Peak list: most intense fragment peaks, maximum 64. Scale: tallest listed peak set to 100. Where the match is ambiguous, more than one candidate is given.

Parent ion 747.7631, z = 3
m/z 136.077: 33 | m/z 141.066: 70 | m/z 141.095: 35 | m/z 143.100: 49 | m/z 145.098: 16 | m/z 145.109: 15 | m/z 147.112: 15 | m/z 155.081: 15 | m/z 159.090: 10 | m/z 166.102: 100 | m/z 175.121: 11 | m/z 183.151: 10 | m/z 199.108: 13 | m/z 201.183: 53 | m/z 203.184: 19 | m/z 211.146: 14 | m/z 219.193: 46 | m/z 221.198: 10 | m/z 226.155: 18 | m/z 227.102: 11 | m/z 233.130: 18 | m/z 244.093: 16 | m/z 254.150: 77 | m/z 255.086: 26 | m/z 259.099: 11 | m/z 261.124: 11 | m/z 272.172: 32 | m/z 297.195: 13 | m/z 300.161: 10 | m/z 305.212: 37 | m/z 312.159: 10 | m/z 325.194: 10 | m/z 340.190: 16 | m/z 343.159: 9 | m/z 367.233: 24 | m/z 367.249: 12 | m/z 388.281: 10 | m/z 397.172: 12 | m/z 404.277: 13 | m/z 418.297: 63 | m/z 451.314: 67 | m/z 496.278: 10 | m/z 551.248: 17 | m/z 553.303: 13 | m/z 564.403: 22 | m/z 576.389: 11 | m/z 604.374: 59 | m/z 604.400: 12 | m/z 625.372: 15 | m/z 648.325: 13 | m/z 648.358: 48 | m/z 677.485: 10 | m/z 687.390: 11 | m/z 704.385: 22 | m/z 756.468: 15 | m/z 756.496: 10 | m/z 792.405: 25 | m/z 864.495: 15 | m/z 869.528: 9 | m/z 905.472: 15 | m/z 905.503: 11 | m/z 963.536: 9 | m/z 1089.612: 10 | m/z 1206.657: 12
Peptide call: (itraq8)-IWPYVNEAASELIK(itraq8)
Assignment confidence: 99%
Not ruled out: n/a
Mods: an iTRAQ 8-plex tag on the N-terminus and an iTRAQ 8-plex tag on K14 | Molecular formula: C91[13C]14H165N23[15N]2O28 | Calculated mass: 2240.2666 Da | Error: +0.4 ppm | Matched intensity: 24% | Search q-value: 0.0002 | Source protein: Synaptotagmin (Ahy_A01g001268, A0A445EMS9) | Location: 88-101 | Observed mass: 2240.267 Da
Fragment assignments: 136.077 is imm(Y) | 159.090 is imm(W) | 305.212 is cleaved tag | 343.159 is internal VNE | 418.297 is b1 | 451.314 is y1 | 564.403 is y2 | 576.389 is a2 | 604.374 is b2 | 677.485 is y3 | 864.495 is b4 | 1206.657 is b7

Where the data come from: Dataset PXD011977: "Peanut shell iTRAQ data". Taxon: Arachis hypogaea. Sample details: run type: fraction series; material: shell; extract: high-pH reversed-phase peptide fraction; itraq channels: mixed treatment conditions. The sample was digested using trypsin. The instrument was TripleTOF 5600.